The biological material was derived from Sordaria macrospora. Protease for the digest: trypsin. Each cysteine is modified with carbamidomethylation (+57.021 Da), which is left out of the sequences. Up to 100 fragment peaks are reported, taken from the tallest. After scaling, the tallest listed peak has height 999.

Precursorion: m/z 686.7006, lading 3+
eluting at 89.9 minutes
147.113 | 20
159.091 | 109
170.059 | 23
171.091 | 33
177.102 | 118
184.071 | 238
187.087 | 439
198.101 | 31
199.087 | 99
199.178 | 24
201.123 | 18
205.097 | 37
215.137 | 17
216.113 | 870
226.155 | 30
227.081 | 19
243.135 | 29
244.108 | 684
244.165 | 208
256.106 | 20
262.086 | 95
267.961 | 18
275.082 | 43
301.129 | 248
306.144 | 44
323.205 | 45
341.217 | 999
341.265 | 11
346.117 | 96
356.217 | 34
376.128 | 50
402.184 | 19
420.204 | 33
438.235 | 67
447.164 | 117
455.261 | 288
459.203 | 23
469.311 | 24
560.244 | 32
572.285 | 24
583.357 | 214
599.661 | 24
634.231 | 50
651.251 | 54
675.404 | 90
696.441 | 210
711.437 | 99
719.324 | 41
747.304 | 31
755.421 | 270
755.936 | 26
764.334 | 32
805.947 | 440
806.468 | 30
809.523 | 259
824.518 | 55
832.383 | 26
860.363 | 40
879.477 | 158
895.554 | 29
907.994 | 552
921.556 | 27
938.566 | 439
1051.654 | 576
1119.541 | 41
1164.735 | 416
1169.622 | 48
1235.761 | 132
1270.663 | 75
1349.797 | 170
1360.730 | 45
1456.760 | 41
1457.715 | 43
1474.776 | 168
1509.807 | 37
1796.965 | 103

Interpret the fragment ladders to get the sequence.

The precursor's neutral mass is 2057.080 Da, given m/z 686.7006 and charge 3+.

Stepping through the y ions from the C-terminus, beginning from water plus a proton (19.018):
y1 147.113: +128.095 = K
y2 244.165: +97.052 = P
y3 341.217: +97.052 = P
y4 455.261: +114.044 = N
y5 583.357: +128.096 = K
y6 696.441: +113.084 = L/I
y7 809.523: +113.082 = L/I
y8 938.566: +129.043 = E
y9 1051.654: +113.088 = L/I
y10 1164.735: +113.081 = L/I
y11 1235.761: +71.026 = A
y12 1349.797: +114.036 = N
Remainder from the last y ion to MH+: 708.29 = an unread stretch

b ladder as read from the N-terminus, with a proton (1.007) as the base:
b2 244.108: +243.101 = a gap, perhaps D + Q, or E + N, or G + W
b3 301.129: +57.021 = G

Joining the ladders at b 301.129 and y 1349.797: 408.17 = an unread stretch

Reading, N- to C-terminus: <243.101>G<408.17>NALLELLKNPPK (unresolved stretches are given as masses). Read L as L or I.

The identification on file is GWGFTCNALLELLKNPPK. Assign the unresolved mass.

GW weighs 243.101, for the gap of 243.101.
FTC[Carbamidomethyl] weighs 408.147, for the gap of 408.17.
The whole peptide comes to 2057.077 Da, against 2057.080 measured.

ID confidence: very high, 99%
Matched peaks:
147.113,y1
159.091,immonium W
177.102,int(GF-CO)
205.097,int(GF)
215.137,int(LE-CO)
216.113,a2
226.155,y2-H2O
243.135,int(LE)
244.108,b2
244.165,y2
262.086,int(TC)
275.082,int(CN)
301.129,b3
306.144,int(GFT)
323.205,y3-H2O
341.217,y3
346.117,int(CNA)
356.217,int(LLE)
376.128,int(TCN)
438.235,y4-NH3
447.164,int(TCNA)
455.261,y4
459.203,int(CNAL)
469.311,int(LLKN)
583.357,y5
675.404,y12 2+
696.441,y6
755.421,y13 2+
805.947,y14 2+
809.523,y7
879.477,y15 2+
907.994,y16 2+
938.566,y8
1051.654,y9
1164.735,y10
1235.761,y11
1349.797,y12
1457.715,b13-H2O
1796.965,y16-H2O